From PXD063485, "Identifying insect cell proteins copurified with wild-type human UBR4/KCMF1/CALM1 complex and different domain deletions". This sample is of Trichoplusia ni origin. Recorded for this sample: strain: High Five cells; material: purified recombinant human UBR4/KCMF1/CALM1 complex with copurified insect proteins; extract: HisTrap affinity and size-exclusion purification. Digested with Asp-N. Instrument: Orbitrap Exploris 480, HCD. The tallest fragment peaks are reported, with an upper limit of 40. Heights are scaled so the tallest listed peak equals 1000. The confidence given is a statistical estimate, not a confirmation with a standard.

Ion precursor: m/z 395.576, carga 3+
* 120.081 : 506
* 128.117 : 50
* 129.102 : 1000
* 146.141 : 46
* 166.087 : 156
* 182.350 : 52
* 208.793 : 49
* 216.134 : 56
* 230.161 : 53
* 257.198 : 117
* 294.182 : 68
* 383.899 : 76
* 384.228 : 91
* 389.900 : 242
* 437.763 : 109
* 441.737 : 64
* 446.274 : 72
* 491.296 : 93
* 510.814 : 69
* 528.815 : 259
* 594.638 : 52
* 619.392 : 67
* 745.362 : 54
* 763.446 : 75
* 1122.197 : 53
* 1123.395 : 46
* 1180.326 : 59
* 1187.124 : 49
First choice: KGSKKSFKKF
Assignment confidence: very likely, 90%
Lower-ranked matches: none in contention
Modifications: none | Monoisotopic mass: 1183.7077 Da | Matched intensity: 50% | Bond coverage: 4 of 9 | From protein: Small ribosomal subunit protein uS17 (LOC113499276, A0A7E5W4F0) | Residues: 147-156 | Species: Trichoplusia ni | Termini: one end was not made by the enzyme | Order not fixed by the main ion series: G2-F7
Fragment assignments: [(120.081, "F immonium"), (166.087, "y1"), (216.134, "int SK"), (257.198, "int KK"), (294.182, "y2"), (384.228, "b4-NH3"), (389.900, "p-NH3^3"), (437.763, "b8-NH3^2"), (446.274, "b8^2"), (491.296, "y8-H2O^2"), (528.815, "y9^2"), (763.446, "b7")]